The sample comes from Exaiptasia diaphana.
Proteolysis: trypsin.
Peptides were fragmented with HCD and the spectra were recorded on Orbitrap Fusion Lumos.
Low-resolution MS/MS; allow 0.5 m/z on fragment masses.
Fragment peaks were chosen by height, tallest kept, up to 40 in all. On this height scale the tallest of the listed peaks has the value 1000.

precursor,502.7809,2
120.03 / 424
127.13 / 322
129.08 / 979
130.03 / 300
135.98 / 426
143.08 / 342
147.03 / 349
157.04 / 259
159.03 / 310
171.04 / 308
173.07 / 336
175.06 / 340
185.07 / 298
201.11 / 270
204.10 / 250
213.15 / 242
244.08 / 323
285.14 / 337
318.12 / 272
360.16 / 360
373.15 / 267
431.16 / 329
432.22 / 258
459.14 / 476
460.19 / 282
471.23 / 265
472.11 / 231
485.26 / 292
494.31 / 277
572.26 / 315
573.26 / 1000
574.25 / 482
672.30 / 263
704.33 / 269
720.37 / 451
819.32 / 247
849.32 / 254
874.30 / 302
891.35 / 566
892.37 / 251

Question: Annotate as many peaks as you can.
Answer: 147.03 (y1), 204.10 (y2), 318.12 (y3), 431.16 (y4), 573.26 (y6), 720.37 (y7), 891.35 (y9), 171.04 (b2), 285.14 (b3), 129.08 (y1-H2O), 143.08 (a2), 485.26 (b5-H2O or y5-NH3), 120.03 (imm. F), 892.37 (y9 M+1)

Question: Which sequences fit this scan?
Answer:
1. LGNFAALNGK (confidence 99%)

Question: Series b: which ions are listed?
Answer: b2 and b3.

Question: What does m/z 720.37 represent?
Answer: The peak at m/z 720.37 is y7: the last 7 residues (FAALNGK), charge 1+.

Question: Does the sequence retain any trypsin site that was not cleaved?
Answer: No missed sites.

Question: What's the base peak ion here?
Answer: m/z 573.26 is y6: the last 6 residues (AALNGK), charge 1+.